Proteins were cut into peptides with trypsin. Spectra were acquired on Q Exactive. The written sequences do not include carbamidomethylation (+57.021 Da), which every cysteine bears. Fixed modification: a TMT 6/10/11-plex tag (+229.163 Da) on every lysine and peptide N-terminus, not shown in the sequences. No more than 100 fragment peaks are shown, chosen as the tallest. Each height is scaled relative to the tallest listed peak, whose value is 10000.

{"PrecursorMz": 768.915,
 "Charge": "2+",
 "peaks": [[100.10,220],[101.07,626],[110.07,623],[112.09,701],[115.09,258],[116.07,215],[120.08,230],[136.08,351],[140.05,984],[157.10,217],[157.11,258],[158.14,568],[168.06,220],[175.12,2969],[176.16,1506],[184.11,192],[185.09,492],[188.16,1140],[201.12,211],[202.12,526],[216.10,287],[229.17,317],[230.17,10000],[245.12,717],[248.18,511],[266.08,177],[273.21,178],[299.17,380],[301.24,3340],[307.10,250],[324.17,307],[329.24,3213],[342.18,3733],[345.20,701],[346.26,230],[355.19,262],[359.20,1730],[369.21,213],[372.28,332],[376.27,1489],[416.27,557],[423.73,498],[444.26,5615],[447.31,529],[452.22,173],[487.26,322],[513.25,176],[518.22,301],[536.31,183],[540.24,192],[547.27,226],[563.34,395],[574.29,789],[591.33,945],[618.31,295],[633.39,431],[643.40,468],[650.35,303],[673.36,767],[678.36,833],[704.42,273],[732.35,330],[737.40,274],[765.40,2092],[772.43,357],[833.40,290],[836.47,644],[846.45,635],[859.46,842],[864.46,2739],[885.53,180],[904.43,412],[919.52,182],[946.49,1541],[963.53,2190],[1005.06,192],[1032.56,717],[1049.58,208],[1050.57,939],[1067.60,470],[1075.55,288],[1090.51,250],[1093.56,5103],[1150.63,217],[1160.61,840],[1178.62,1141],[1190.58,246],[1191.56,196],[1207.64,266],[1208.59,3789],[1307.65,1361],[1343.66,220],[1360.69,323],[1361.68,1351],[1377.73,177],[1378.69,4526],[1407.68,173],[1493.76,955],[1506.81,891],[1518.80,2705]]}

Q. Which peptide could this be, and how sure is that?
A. VDFSSVVSQPSR
Estimated confidence: almost certain

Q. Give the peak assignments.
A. 175.12 y1 +R | 359.20 y3 +PS | 487.26 y4 +Q | 574.29 y5 +S | 673.36 y6 +V | 772.43 y7 +V | 859.46 y8 +S | 946.49 y9 +S | 1093.56 y10 +F | 1208.59 y11 +D | 329.24 b1 +V | 444.26 b2 +D | 591.33 b3 +F | 678.36 b4 +S | 765.40 b5 +S | 864.46 b6 +V | 963.53 b7 +V | 1050.57 b8 +S | 1178.62 b9 +Q | 157.11 y1-H2O | 245.12 y2-NH3 | 342.18 y3-NH3 | 1075.55 y10-H2O | 1190.58 y11-H2O | 1191.56 y11-NH3 | 846.45 b6-H2O | 1032.56 b8-H2O | 1160.61 b9-H2O | 301.24 a1 | 416.27 a2 | 563.34 a3 | 737.40 a5 | 836.47 a6 | 1150.63 a9 | 157.10 int PS-CO | 185.09 int PS | 216.10 int SQ | 101.07 immonium Q | 112.09 immonium R-NH3 | 120.08 immonium F | 230.17 tag ion

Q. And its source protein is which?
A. Uncharacterized protein (NEMVEDRAFT_v1g215413, A7SPH4), residues 433 to 444.